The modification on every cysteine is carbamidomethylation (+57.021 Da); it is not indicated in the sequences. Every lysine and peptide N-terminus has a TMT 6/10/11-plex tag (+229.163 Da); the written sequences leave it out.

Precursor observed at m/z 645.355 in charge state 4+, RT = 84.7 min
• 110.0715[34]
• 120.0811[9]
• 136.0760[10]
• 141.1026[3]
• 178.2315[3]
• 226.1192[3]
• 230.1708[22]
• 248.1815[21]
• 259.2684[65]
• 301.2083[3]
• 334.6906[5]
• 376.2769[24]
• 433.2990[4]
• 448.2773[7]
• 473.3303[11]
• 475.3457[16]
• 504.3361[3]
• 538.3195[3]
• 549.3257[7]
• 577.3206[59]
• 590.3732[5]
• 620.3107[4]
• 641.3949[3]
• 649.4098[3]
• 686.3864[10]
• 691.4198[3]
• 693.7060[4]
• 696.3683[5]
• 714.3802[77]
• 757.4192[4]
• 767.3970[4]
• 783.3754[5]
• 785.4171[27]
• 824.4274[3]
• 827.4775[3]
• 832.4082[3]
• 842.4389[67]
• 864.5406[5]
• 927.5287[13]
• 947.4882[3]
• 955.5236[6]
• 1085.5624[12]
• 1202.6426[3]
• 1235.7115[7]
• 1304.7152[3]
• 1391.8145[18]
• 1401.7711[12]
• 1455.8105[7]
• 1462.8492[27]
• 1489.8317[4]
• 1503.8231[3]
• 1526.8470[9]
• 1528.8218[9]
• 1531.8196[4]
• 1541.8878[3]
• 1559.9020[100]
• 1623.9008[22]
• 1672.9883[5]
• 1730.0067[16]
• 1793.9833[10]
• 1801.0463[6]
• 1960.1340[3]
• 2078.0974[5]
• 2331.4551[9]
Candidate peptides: unknown

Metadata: Origin (species): Bacillus subtilis PY79. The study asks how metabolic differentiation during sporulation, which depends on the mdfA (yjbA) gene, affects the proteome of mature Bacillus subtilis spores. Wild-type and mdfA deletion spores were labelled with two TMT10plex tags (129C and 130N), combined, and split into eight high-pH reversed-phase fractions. Experimental condition: strain: PY79; material: mature spores; extract: high pH reversed-phase peptide fraction; fraction: 6. Protease: trypsin. Spectra were acquired on Orbitrap Fusion.